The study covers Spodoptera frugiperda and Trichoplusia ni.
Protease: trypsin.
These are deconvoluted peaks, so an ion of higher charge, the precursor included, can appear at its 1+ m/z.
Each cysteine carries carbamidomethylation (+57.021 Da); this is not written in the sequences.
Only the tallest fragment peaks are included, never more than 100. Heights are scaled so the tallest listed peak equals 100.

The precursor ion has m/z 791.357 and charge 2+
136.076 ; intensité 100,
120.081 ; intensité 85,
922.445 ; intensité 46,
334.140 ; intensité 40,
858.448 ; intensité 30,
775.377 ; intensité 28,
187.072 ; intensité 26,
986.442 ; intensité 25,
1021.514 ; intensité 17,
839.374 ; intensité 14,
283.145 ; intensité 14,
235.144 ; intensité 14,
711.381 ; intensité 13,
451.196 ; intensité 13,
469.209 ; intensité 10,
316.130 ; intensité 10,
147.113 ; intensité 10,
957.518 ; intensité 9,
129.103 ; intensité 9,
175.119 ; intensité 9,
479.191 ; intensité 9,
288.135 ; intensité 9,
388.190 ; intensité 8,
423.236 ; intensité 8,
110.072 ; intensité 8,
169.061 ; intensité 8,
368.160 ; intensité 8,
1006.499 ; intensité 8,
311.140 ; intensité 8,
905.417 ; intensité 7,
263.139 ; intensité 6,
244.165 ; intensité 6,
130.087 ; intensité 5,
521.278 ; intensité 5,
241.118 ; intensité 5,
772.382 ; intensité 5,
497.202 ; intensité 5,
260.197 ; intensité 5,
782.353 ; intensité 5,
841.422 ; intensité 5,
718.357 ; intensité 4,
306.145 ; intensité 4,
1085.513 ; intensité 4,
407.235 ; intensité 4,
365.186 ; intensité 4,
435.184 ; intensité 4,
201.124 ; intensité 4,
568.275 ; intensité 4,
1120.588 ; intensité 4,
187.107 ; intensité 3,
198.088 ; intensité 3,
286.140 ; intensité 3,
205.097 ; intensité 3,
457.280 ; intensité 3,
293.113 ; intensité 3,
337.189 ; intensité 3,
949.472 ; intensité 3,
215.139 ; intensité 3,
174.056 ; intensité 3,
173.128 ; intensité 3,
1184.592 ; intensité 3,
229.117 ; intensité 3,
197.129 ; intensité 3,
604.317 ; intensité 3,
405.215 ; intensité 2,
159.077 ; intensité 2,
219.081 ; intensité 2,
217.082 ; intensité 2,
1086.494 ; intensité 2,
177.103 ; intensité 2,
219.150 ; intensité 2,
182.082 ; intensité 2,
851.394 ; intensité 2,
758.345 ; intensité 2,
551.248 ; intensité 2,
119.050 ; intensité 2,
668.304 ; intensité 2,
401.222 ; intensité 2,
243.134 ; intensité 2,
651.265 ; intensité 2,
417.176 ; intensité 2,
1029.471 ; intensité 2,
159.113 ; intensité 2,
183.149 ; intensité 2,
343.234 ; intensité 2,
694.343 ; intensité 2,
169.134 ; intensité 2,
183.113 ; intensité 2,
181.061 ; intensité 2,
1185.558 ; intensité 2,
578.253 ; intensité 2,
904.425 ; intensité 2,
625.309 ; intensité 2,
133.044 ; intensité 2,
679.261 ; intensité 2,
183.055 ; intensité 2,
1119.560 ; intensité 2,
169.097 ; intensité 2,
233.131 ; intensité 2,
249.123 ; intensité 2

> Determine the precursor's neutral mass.
By the relation M = (m/z − 1.00728) × 2, M is 1580.699 Da.

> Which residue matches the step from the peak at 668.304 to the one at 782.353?
The step is 114.049; asparagine (N) has residue mass 114.043 and matches it.

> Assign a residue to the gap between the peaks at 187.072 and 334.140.
Subtraction gives 147.068, which matches the residue mass of phenylalanine (F) (147.068).

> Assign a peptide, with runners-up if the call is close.
EGFYVFGNM[Oxidation]NM[Oxidation]LK [99%]

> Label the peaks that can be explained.
136.076 [imm Y], 120.081 [imm F], 922.445 [y8-CH4SO], 334.140 [b3], 775.377 [y7-CH4SO], 187.072 [b2], 986.442 [y8], 1021.514 [y9-CH4SO], 839.374 [y7], 283.145 [int FY-CO], 235.144 [int YV-CO], 469.209 [a4], 316.130 [b3-H2O], 147.113 [y1], 129.103 [y1-H2O], 479.191 [b4-H2O], 169.061 [b2-H2O], 368.160 [int GFY], 311.140 [int FY], 263.139 [int YV], 130.087 [y1-NH3], 521.278 [y4], 497.202 [b4], 260.197 [y2], 782.353 [y6], 718.357 [y6-CH4SO], 306.145 [a3], 1085.513 [y9], 407.235 [y3], 205.097 [int GF], 457.280 [y4-CH4SO], 159.077 [a2], 177.103 [int GF-CO], 668.304 [y5], 343.234 [y3-CH4SO], 578.253 [b5-H2O]

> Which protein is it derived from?
NFX1-type zinc finger-containing protein 1 isoform X1 (LOC118268862, A0A9R0EJV6, Spodoptera frugiperda), residues 1175 to 1187; number of other genes with the same peptide: 1.